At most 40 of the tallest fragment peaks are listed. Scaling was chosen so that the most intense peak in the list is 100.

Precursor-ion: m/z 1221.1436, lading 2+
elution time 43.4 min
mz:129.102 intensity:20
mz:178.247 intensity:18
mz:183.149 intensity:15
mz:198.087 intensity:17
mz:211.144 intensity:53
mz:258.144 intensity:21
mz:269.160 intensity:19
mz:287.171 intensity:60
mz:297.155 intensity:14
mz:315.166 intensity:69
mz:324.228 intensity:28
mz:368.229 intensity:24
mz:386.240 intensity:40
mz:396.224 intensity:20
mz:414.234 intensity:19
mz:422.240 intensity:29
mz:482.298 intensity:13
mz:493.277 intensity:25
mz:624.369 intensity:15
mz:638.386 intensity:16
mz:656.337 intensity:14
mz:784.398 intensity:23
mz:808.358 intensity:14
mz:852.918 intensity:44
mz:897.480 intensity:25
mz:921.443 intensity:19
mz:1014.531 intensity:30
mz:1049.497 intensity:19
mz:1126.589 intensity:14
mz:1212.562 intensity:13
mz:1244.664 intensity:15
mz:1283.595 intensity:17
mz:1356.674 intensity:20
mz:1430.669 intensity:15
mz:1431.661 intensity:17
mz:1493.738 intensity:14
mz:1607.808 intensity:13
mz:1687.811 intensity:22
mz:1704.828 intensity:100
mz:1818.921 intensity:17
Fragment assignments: {"129.10": "y1-H2O", "183.15": "int(PI-CO)", "198.09": "b3-H2O", "211.14": "int(PI)", "258.14": "y2-NH3", "287.17": "a4", "297.16": "b4-H2O", "315.17": "b4", "324.23": "int(PII)", "386.24": "a5", "396.22": "b5-H2O", "414.23": "b5", "422.24": "y3", "493.28": "y4", "624.37": "b7", "656.34": "y5", "784.40": "y7", "852.92": "y15++", "897.48": "y8", "1014.53": "y18++", "1126.59": "y10", "1356.67": "y12", "1493.74": "y13", "1687.81": "y15-NH3", "1704.83": "y15"}
Sequence: GTGVVPIIPNHTETQLGAYAFQK
Confidence: firm
Mods: none; Monoisotopic mass: 2440.2751 Da; Precursor mass error: -1.0 ppm; Bonds covered: 12 of 22; Measured neutral mass: 2440.273 Da; Order taken from the database: G1-V4, P6-I7, P9-N10, T12-E13, T14-Q15, G17-A18, F21-K23

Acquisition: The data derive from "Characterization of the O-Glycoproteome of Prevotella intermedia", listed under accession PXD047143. Source organism: Prevotella intermedia ATCC 25611 = DSM 20706. Recorded for this sample: strain: ATCC 25611. Proteolysis: trypsin. What were the spectra measured on? Orbitrap Fusion Lumos.